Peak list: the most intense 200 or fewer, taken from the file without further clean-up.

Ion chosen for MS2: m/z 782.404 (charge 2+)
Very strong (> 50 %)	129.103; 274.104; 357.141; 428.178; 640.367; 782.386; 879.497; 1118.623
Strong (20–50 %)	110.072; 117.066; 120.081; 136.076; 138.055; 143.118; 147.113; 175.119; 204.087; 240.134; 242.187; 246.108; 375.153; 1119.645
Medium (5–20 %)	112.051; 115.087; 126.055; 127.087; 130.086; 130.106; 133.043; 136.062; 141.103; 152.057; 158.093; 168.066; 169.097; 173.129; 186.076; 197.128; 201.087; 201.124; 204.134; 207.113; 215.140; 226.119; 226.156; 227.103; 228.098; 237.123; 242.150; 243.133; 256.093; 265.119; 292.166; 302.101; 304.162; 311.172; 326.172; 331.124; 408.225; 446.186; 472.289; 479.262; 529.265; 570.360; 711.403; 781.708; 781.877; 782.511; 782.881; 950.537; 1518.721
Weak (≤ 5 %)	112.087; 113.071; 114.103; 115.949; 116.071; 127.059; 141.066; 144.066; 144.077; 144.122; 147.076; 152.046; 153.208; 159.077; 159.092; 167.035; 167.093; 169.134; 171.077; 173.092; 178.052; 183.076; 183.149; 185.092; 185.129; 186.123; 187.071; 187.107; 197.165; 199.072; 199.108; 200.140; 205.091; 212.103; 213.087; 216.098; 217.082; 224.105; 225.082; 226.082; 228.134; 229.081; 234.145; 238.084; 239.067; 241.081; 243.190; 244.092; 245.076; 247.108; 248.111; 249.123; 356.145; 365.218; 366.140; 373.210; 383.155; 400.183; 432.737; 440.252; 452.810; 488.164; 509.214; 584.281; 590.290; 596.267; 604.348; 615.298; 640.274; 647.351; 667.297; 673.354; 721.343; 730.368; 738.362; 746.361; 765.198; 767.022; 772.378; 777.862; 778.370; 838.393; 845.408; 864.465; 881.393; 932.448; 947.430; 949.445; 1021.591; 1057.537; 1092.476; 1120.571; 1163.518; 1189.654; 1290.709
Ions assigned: 147.113 -> y1+ +K; 640.367 -> y6+; 711.403 -> y7+ +A; 879.497 -> y9+ +PA; 440.252 -> y9++; 950.537 -> y10+ +A; 1118.623 -> y12+ +PA; 1189.654 -> y13+ +A; 1290.709 -> y14+ +T; 274.104 -> b2+ +[Carbamidomethyl]-SE; 375.153 -> b3+ +T; 446.186 -> b4+ +A; 129.103 -> y1-H2O+; 130.086 -> y1-NH3+; 256.093 -> b2-H2O+; 357.141 -> b3-H2O+; 428.178 -> b4-H2O+; 596.267 -> b6-H2O+; 117.066 -> a1+; 246.108 -> a2+; 240.134 -> internal APA; 311.172 -> internal APAA; 326.172 -> internal PVE; 365.218 -> internal PAPV; 408.225 -> internal PAAPA; 479.262 -> internal PAAPAA; 130.106 -> y1-H2O+ isotope
Leading candidate: [Carbamidomethyl]-SETAPAAPAAPAPVEK
How sure: leaning, 70%
Observed mass: 1562.793 Da

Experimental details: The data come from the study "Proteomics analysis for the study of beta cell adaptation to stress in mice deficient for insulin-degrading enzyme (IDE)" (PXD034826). The origin of the sample is Mus musculus. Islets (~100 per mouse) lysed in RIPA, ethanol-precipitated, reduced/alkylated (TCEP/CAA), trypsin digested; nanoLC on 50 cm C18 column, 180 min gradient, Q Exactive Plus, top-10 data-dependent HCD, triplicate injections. Experimental condition: strain: NOD; material: pancreatic islets. Digested with trypsin. The peak lists were processed by MaxQuant, which moves fragments of known charge to their 1+ m/z.